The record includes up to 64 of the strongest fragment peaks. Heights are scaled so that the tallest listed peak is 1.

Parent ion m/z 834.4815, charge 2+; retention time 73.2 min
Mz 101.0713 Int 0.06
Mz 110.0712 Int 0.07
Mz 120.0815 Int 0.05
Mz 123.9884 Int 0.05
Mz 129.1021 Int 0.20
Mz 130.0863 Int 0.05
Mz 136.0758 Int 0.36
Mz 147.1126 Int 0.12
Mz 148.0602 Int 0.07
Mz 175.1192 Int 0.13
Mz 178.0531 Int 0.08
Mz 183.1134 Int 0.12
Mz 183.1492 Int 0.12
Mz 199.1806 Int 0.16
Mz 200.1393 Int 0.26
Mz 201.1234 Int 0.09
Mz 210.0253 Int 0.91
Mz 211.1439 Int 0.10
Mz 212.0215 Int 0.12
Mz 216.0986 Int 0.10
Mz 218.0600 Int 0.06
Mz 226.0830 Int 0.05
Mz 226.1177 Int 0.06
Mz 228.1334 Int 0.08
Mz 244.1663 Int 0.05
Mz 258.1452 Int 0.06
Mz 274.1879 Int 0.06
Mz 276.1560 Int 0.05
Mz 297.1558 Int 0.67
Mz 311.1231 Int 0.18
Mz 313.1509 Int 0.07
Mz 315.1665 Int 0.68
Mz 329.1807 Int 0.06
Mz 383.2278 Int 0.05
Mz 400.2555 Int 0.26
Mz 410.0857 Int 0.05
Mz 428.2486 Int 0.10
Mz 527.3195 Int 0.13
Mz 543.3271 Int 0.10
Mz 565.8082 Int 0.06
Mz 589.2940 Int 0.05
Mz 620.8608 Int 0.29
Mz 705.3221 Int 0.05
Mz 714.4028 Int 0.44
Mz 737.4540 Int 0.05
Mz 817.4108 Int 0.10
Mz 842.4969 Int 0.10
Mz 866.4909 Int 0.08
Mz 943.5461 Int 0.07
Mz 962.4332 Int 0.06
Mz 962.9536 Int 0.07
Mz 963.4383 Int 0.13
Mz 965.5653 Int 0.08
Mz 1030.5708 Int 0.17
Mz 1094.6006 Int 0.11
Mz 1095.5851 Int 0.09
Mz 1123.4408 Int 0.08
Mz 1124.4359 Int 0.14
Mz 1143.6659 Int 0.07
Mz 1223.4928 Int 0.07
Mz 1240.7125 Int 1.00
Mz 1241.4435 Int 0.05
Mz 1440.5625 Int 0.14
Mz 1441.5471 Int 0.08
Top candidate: VTNIPISTKPIEVEK (prob. 99%)
Monoisotopic mass: 1666.9505 Da
Intensity explained: 56%
Backbone bonds with an ion: 10 of 14
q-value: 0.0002
Protein: Transglutaminase-like domain-containing protein (DPMN_165243, A0A9D4EVQ6)
Location: 580-594
Order not shown by the fragments: V1-T2, P10-V13
Peak annotations:
Mz 101.0713 Int 0.06 (?)
Mz 110.0712 Int 0.07 (?)
Mz 120.0815 Int 0.05 (?)
Mz 123.9884 Int 0.05 (?)
Mz 129.1021 Int 0.20 (y1-H2O)
Mz 130.0863 Int 0.05 (y1-NH3)
Mz 136.0758 Int 0.36 (?)
Mz 147.1126 Int 0.12 (y1)
Mz 148.0602 Int 0.07 (?)
Mz 175.1192 Int 0.13 (?)
Mz 178.0531 Int 0.08 (?)
Mz 183.1134 Int 0.12 (b2-H2O)
Mz 183.1492 Int 0.12 (IP-CO internal)
Mz 199.1806 Int 0.16 (?)
Mz 200.1393 Int 0.26 (NI-CO internal)
Mz 201.1234 Int 0.09 (b2)
Mz 210.0253 Int 0.91 (?)
Mz 211.1439 Int 0.10 (IP internal)
Mz 212.0215 Int 0.12 (?)
Mz 216.0986 Int 0.10 (TN internal)
Mz 218.0600 Int 0.06 (?)
Mz 226.0830 Int 0.05 (?)
Mz 226.1177 Int 0.06 (?)
Mz 228.1334 Int 0.08 (NI internal)
Mz 244.1663 Int 0.05 (?)
Mz 258.1452 Int 0.06 (y2-H2O)
Mz 274.1879 Int 0.06 (?)
Mz 276.1560 Int 0.05 (y2)
Mz 297.1558 Int 0.67 (b3-H2O)
Mz 311.1231 Int 0.18 (?)
Mz 313.1509 Int 0.07 (?)
Mz 315.1665 Int 0.68 (b3)
Mz 329.1807 Int 0.06 (TNI internal)
Mz 383.2278 Int 0.05 (?)
Mz 400.2555 Int 0.26 (a4)
Mz 410.0857 Int 0.05 (?)
Mz 428.2486 Int 0.10 (b4)
Mz 527.3195 Int 0.13 (PISTK internal)
Mz 543.3271 Int 0.10 (?)
Mz 565.8082 Int 0.06 (?)
Mz 589.2940 Int 0.05 (?)
Mz 620.8608 Int 0.29 (y11++)
Mz 705.3221 Int 0.05 (?)
Mz 714.4028 Int 0.44 (y6)
Mz 737.4540 Int 0.05 (?)
Mz 817.4108 Int 0.10 (?)
Mz 842.4969 Int 0.10 (y7)
Mz 866.4909 Int 0.08 (?)
Mz 943.5461 Int 0.07 (y8)
Mz 962.4332 Int 0.06 (?)
Mz 962.9536 Int 0.07 (?)
Mz 963.4383 Int 0.13 (?)
Mz 965.5653 Int 0.08 (?)
Mz 1030.5708 Int 0.17 (y9)
Mz 1094.6006 Int 0.11 (?)
Mz 1095.5851 Int 0.09 (?)
Mz 1123.4408 Int 0.08 (?)
Mz 1124.4359 Int 0.14 (?)
Mz 1143.6659 Int 0.07 (y10)
Mz 1223.4928 Int 0.07 (?)
Mz 1240.7125 Int 1.00 (y11)
Mz 1241.4435 Int 0.05 (?)
Mz 1440.5625 Int 0.14 (?)
Mz 1441.5471 Int 0.08 (?)

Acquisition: Sample: Dreissena rostriformis bugensis. Experimental condition: material: digestive gland. Proteins were cut into peptides with trypsin. Data acquired on Q Exactive HF-X.